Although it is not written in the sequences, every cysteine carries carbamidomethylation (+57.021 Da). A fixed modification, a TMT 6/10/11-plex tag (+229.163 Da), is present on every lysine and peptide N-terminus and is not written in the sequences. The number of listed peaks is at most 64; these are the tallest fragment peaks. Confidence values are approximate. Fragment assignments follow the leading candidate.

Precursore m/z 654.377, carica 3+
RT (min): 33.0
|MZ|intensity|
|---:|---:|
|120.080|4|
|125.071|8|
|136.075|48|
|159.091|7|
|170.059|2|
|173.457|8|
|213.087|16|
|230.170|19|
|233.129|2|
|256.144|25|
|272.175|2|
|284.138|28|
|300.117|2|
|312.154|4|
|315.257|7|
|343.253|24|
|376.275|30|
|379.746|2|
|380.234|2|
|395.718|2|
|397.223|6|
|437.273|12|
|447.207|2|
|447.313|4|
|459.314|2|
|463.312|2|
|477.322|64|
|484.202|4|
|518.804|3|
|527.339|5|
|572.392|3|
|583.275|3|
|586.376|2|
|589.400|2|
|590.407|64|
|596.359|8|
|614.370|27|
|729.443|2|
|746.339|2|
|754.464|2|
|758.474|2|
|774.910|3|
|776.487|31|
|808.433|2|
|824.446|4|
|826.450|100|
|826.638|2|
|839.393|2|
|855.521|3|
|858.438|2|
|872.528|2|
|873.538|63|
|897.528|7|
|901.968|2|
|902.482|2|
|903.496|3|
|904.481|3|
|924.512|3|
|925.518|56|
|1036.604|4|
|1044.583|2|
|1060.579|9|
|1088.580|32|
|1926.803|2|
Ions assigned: 826.450: b6 | 590.407: y3 | 477.322: y2 | 873.538: y5 | 925.518: b7 | 136.075: immonium Y | 1088.580: b8 | 776.487: y4 | 376.275: y1 | 284.138: internal PW | 614.370: b4 | 256.144: internal PW-28 | 343.253: b1 | 230.170: intact tag | 213.087: internal PD | 437.273: y5^2 | 1060.579: a8 | 596.359: b4-18 | 897.528: a7 | 159.091: immonium W | 315.257: a1 | 397.223: internal PWL | 527.339: b3 | 312.154: internal PDV | 484.202: internal PSSPD | 1036.604: y6 | 572.392: y3-18 | 518.804: y6^2 | 583.275: internal PSSPDV | 855.521: y5-18 | 586.376: a4 | 300.117: internal SPD | 459.314: y2-18 | 380.234: y4-17^2 | 808.433: b6-18 | 758.474: y4-18
Hits:
1. LPSSPDVYPWLTK [secure, 99%]
Mods: only the fixed ones; Formula: C88[13C]8H147N17[15N]2O24; Calculated monoisotopic mass: 1960.1075 Da; Matched intensity: 90%; Cleavages seen: 10 of 12; Neutral mass: 1960.109 Da; Order not shown by the fragments: P2-S3, P5-D6

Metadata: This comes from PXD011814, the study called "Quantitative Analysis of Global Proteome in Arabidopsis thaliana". Derived from Arabidopsis thaliana. Recorded for this sample: material: seedling. enzyme=trypsin. The peptide ions were fragmented by HCD; the mass spectrometer was Q Exactive.